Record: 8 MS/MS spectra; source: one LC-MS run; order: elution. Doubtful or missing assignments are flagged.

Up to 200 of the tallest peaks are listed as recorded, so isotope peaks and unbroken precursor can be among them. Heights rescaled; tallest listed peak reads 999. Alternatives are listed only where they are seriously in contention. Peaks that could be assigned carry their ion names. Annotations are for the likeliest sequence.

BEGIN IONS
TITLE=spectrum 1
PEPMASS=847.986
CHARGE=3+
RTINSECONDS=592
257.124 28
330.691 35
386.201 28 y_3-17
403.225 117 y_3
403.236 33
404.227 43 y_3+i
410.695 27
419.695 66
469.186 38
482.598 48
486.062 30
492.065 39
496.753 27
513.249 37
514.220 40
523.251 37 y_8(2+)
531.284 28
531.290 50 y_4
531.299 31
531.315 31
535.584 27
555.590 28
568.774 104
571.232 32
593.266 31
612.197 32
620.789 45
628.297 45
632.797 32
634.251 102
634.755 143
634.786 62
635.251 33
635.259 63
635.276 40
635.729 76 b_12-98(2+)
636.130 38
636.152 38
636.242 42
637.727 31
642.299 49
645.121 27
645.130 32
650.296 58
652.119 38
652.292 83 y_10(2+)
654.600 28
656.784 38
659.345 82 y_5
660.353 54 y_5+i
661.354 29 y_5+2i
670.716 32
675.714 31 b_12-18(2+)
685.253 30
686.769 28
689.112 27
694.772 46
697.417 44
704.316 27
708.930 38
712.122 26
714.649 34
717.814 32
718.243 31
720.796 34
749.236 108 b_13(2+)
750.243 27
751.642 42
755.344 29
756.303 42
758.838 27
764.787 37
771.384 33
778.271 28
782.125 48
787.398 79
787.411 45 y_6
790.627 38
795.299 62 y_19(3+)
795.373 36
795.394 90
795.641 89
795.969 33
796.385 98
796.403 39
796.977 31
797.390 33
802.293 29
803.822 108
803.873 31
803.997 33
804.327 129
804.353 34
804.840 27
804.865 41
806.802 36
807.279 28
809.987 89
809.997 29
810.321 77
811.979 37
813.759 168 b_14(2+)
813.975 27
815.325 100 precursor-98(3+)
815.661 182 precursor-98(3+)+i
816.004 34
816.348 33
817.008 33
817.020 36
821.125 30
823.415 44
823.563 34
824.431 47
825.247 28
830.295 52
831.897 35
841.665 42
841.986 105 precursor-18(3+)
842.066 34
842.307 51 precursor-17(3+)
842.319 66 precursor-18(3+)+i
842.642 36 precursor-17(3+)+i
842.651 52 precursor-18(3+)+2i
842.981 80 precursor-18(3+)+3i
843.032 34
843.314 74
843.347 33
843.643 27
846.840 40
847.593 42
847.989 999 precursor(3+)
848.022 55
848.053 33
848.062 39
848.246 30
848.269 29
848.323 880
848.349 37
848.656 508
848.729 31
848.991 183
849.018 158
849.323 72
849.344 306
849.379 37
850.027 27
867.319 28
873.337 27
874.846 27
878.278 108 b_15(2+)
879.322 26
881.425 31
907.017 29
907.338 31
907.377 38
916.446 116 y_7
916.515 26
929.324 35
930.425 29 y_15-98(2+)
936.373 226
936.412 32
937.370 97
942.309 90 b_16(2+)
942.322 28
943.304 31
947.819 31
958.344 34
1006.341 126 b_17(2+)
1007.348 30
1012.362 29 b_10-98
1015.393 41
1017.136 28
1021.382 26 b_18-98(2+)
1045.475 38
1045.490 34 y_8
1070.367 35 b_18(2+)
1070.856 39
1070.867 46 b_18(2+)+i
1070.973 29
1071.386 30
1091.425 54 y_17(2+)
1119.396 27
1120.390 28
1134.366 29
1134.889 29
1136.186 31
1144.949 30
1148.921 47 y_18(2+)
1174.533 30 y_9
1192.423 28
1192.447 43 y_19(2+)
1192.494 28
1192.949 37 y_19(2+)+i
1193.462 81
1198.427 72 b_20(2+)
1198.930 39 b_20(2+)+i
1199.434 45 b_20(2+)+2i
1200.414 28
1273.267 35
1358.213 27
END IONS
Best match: SASN(deam)GS(ph)KT(ph)DTEEEEEQQQQQK [80%]
Neutral mass: 2540.936 Da

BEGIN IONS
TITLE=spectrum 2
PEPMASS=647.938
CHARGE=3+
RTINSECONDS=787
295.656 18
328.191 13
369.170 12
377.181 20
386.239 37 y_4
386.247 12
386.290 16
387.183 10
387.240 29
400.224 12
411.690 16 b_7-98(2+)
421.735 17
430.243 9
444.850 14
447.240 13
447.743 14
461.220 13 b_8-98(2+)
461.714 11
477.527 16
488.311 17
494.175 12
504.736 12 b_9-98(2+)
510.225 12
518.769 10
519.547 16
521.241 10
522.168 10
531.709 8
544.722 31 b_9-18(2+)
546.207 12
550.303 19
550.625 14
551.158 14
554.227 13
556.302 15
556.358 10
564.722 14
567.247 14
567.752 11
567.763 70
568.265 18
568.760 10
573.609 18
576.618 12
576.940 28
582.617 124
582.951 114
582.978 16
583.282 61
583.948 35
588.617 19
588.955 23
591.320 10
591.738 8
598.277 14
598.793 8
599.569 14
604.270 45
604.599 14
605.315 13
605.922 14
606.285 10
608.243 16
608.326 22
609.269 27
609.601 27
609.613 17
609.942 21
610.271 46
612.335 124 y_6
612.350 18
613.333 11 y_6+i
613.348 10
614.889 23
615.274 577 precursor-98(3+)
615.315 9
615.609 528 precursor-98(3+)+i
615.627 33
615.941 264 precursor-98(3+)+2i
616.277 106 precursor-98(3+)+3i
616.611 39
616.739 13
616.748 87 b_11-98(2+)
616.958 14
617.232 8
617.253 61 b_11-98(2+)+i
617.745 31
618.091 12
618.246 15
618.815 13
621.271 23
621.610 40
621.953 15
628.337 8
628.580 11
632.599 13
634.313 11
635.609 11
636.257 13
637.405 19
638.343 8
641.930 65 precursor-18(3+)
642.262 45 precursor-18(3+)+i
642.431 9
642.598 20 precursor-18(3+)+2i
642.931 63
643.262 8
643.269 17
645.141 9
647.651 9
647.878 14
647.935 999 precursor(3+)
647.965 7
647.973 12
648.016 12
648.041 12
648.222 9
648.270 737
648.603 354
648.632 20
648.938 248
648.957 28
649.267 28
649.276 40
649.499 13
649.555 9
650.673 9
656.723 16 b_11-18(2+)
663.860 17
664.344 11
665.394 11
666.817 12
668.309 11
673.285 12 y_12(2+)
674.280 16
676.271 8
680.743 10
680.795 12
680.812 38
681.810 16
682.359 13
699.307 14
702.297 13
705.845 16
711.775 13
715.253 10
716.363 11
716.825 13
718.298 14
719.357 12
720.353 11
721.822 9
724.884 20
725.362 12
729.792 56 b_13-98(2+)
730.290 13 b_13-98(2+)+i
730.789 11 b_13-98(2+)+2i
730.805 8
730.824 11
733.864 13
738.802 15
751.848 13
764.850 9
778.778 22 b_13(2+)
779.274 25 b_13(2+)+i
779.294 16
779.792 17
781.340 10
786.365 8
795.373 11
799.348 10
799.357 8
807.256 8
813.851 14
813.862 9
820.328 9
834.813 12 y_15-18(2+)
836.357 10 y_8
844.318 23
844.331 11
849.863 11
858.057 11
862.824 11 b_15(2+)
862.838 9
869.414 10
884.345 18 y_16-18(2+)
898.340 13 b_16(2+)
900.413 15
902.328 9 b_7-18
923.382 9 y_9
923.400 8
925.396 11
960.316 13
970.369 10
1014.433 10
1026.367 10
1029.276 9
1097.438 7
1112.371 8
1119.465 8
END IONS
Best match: RVS(ph)SSRS(ph)VSGS(ph)PEPAAK [15%]; else RVSSS(ph)RS(ph)VSGS(ph)PEPAAK [15%]; else RVSS(ph)SRS(ph)VSGS(ph)PEPAAK [15%]; else RVS(ph)SS(ph)RSVSGS(ph)PEPAAK [5%]
These differ only in where the modification sits.
Neutral mass: 1940.792 Da

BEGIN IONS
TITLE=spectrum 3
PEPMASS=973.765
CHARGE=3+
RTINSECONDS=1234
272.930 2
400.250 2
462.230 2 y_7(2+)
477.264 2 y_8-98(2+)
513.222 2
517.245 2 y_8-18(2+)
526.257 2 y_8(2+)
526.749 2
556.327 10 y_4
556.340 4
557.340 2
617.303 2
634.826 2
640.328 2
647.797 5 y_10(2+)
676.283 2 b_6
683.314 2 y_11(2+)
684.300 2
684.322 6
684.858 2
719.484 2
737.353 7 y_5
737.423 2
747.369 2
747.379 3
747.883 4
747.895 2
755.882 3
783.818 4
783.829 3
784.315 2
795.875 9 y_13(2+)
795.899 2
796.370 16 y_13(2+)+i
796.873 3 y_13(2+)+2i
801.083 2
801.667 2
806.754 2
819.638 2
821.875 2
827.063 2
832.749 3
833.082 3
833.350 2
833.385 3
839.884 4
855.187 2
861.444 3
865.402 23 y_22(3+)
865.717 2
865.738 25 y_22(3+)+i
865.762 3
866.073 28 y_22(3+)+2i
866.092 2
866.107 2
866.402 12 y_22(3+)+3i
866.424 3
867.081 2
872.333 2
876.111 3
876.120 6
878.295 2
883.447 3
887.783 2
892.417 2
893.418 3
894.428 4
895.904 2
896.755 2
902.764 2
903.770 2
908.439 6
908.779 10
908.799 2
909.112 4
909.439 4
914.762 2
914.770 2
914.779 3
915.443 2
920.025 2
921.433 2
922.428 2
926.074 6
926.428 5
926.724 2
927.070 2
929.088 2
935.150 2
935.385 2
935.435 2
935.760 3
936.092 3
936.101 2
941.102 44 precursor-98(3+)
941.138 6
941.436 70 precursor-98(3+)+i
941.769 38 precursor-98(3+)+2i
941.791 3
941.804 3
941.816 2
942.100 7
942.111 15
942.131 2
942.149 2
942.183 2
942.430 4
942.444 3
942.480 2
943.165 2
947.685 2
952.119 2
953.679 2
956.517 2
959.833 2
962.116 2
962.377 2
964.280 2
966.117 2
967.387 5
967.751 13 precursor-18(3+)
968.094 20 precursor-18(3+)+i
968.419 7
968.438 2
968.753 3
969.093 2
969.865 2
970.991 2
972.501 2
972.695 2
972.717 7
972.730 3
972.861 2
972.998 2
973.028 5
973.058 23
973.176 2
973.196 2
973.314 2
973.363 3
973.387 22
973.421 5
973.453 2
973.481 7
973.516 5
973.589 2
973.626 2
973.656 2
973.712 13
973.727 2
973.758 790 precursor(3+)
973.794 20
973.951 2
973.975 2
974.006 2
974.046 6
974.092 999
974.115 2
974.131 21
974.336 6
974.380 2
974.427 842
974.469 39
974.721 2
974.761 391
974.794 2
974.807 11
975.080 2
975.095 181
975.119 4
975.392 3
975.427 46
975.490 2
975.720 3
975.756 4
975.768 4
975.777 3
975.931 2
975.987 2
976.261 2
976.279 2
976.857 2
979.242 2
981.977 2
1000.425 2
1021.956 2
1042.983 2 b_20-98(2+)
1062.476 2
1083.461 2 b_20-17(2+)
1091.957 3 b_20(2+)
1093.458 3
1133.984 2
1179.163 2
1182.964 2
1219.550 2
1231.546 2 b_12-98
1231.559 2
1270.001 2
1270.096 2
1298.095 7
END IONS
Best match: SGT(ph)PPRQGSITS(ph)PQANEQSVT(ph)PQRR [25%]; else S(ph)GTPPRQGSITS(ph)PQANEQSVT(ph)PQRR [20%]; else SGT(ph)PPRQGSITS(ph)PQANEQS(ph)VTPQRR [5%]
These differ only in where the modification sits.
Neutral mass: 2918.273 Da

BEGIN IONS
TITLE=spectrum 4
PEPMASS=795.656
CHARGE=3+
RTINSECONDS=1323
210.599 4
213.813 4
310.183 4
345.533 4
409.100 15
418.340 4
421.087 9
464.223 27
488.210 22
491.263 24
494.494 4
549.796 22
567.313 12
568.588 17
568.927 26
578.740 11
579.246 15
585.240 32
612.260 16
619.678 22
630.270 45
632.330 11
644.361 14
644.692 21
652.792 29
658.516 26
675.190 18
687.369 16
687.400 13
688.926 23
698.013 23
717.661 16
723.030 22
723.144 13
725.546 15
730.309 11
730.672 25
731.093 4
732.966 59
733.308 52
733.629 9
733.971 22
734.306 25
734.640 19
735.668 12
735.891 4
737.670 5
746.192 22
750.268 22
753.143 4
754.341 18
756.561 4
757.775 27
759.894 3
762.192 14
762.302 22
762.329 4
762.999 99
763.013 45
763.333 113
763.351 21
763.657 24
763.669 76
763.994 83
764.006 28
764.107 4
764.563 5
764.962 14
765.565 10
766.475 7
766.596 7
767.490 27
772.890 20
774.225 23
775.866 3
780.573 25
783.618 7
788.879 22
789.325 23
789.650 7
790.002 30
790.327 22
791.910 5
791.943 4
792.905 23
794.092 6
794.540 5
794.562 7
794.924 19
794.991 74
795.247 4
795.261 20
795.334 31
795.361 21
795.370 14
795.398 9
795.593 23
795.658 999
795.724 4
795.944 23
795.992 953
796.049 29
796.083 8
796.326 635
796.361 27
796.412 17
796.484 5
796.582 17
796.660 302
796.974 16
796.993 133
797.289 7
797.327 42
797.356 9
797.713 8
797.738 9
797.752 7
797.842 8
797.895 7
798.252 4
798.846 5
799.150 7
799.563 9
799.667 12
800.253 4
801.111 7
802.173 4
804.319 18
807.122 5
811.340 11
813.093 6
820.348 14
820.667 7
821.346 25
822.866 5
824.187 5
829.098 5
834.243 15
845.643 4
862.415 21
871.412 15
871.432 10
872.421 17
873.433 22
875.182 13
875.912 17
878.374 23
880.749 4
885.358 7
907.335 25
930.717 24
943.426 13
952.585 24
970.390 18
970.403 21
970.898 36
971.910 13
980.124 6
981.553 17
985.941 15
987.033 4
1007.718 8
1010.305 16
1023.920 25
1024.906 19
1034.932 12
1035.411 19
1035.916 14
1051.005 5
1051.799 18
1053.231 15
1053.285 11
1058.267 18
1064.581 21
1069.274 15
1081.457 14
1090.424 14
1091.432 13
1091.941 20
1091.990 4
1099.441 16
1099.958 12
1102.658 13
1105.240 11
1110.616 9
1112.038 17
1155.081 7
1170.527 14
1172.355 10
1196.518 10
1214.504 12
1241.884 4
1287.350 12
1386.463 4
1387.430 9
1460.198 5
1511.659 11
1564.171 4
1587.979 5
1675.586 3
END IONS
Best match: no confident match
Neutral mass: 2383.946 Da

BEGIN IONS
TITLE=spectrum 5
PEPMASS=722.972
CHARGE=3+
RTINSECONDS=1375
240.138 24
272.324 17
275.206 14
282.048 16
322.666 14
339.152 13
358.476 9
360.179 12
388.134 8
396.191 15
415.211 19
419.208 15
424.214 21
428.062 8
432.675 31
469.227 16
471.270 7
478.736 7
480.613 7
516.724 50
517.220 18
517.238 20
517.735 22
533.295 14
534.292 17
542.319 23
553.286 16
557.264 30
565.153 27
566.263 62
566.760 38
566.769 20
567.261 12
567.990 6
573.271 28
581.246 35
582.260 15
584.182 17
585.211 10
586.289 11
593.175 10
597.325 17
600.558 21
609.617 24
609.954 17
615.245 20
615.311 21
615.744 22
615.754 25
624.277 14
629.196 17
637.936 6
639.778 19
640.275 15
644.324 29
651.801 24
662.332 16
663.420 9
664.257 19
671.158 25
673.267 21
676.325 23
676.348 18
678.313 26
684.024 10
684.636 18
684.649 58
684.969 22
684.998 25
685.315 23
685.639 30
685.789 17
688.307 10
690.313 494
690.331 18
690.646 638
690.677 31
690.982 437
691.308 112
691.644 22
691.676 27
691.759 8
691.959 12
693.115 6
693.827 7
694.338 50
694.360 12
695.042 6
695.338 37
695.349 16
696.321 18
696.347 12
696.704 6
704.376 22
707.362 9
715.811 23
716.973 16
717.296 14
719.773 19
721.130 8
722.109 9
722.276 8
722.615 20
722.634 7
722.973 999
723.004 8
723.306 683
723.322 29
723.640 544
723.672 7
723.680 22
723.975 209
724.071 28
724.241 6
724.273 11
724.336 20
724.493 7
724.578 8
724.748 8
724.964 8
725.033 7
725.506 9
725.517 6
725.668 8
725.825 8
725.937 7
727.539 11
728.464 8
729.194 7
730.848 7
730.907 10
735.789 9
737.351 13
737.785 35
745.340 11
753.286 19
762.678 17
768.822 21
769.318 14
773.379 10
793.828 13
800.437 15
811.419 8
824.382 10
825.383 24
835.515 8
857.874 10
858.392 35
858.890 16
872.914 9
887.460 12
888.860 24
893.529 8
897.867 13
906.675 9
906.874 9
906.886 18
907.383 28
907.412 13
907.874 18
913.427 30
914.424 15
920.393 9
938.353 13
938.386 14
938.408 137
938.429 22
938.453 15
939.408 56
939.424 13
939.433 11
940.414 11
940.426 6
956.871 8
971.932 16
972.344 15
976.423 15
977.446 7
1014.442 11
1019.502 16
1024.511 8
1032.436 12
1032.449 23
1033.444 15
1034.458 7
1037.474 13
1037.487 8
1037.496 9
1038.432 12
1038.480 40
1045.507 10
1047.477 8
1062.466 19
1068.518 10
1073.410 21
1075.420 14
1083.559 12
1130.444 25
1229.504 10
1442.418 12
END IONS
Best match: no peptide assigned
Neutral mass: 2165.894 Da

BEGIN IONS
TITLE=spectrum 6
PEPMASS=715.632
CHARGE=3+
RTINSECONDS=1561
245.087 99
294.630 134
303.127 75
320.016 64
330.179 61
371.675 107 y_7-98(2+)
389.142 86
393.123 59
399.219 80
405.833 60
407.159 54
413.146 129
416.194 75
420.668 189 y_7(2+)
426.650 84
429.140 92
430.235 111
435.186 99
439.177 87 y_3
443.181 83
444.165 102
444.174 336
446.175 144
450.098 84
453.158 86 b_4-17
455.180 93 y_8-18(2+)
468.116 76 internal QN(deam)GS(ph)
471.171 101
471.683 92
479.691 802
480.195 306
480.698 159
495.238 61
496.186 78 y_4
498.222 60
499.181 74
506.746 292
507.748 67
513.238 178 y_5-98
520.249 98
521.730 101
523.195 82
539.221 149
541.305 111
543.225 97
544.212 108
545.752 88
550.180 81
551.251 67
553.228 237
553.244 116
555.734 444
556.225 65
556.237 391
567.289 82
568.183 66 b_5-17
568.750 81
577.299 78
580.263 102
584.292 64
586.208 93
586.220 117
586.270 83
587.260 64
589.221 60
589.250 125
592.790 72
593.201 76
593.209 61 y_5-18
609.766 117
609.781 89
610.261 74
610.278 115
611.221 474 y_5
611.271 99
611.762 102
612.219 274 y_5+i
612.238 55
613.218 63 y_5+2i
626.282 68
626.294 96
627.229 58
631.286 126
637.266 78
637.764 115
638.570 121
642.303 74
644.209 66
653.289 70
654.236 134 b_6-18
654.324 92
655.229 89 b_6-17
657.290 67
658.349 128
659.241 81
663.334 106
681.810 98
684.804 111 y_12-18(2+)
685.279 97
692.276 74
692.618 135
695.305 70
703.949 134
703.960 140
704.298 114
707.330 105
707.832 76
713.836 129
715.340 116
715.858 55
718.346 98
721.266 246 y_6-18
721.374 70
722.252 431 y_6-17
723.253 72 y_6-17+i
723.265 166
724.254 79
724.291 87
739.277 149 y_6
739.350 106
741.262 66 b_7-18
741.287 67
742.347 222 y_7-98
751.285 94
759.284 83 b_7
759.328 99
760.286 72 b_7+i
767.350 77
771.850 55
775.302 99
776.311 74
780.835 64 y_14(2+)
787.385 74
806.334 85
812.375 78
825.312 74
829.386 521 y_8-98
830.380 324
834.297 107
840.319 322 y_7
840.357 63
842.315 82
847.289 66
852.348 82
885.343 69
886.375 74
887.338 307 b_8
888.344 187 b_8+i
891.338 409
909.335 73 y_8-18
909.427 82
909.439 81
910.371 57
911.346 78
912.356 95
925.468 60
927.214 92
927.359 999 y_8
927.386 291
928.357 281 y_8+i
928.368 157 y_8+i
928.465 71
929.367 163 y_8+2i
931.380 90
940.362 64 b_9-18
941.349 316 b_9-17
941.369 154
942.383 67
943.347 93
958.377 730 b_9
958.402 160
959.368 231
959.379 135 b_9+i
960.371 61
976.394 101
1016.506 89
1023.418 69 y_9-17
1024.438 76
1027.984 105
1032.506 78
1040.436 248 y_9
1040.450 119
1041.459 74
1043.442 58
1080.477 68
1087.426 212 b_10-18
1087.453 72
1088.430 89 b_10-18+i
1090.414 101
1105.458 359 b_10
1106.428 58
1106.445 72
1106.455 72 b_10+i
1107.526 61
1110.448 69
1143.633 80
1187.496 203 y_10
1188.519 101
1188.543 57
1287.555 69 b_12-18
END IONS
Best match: QPEDDSSQAFISTQN(deam)GS(ph)PR [45%]
Neutral mass: 2143.874 Da

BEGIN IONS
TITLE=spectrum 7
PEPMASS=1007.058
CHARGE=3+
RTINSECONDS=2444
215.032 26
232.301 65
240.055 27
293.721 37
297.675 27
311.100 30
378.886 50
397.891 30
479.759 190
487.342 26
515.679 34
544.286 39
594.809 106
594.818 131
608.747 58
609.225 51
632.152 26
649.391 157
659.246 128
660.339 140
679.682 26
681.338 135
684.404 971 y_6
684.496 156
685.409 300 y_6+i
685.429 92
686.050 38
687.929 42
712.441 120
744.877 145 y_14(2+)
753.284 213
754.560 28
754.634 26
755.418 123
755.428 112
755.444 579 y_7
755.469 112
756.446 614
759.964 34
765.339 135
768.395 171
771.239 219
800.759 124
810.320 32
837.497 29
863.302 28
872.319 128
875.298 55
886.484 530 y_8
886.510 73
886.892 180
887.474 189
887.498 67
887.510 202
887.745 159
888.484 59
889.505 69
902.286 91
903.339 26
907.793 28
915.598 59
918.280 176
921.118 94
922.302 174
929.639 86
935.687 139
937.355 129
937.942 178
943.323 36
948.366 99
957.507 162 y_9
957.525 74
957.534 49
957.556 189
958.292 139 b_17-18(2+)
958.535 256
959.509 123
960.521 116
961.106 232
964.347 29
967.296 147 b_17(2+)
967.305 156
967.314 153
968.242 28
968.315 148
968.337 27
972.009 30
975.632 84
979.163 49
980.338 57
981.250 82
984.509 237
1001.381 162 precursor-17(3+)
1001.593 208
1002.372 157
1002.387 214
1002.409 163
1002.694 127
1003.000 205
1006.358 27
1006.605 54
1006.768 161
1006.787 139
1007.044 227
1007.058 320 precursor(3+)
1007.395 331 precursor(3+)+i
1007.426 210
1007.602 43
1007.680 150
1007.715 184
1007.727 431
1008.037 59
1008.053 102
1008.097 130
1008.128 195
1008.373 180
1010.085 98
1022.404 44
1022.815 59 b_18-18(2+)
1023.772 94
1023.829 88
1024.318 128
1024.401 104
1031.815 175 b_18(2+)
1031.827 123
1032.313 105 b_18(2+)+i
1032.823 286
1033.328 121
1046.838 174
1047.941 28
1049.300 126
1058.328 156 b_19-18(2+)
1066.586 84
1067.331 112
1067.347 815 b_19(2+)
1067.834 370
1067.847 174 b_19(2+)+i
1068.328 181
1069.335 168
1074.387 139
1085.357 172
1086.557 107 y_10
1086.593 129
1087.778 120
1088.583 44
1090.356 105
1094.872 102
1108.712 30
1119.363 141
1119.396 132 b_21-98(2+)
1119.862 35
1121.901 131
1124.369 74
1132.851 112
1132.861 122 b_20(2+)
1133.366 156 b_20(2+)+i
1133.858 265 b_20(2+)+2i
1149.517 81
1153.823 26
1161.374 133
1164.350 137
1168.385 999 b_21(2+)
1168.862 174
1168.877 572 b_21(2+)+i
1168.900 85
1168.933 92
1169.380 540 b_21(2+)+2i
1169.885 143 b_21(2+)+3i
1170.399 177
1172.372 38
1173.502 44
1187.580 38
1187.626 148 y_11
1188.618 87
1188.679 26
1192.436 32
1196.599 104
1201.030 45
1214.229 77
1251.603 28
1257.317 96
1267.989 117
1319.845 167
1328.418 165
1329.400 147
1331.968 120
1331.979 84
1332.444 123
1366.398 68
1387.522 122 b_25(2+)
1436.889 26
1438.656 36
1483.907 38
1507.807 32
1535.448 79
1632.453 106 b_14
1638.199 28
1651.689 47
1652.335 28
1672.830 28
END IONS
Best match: HS(ph)MMGDDEDAC(cam)SDTEATEAMAPDILAR [80%]; else HSMMGDDEDAC(cam)S(ph)DTEATEAMAPDILAR [5%]
These differ only in where the modification sits.
Protein match: Protein phosphatase inhibitor 2 (PPP1R2, P41236)
Neutral mass: 3018.152 Da

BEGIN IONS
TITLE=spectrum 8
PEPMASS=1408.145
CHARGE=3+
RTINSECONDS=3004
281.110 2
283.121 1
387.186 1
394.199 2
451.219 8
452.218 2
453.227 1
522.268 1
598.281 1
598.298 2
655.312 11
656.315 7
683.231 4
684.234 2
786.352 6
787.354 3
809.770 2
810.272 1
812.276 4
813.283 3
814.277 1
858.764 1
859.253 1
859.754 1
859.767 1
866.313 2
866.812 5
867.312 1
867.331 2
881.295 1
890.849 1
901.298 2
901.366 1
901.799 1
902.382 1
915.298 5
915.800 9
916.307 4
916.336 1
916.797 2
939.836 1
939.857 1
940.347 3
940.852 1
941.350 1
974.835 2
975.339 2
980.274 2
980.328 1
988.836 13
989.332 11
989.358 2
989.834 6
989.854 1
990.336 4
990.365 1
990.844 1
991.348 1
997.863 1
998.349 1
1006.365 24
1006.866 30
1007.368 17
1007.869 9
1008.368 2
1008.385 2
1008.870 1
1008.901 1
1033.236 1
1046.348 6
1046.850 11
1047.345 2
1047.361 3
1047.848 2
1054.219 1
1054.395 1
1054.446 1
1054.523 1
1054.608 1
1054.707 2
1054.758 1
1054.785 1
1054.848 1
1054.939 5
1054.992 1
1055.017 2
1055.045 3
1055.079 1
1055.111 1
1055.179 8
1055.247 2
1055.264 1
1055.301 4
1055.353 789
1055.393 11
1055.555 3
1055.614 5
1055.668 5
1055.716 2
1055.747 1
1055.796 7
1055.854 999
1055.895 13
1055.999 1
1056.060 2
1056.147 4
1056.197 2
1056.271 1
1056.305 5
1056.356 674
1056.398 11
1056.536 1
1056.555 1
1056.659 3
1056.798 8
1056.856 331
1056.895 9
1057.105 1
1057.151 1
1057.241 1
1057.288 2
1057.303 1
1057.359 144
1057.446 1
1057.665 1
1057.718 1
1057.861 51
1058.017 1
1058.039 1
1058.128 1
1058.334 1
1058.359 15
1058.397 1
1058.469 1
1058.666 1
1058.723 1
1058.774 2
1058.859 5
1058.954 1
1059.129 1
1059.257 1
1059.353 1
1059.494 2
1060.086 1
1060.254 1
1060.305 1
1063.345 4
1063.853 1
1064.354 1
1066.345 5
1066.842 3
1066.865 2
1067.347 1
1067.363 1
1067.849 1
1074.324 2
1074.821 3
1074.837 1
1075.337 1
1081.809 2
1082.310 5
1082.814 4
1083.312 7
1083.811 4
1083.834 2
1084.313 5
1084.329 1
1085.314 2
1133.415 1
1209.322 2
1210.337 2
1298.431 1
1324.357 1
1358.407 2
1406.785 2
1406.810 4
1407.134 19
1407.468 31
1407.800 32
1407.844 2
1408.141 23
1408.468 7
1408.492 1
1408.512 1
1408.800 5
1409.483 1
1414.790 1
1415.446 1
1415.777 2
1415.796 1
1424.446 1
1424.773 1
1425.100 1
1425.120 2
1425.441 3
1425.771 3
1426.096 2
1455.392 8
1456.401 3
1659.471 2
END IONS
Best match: none found
Neutral mass: 4221.413 Da

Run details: The sample under study is from Homo sapiens. Sample details: strain: HEK293T; material: cell lysate; extract: TiO2 phosphopeptide enrichment; genotype: GFP only (control). Proteins were digested with trypsin.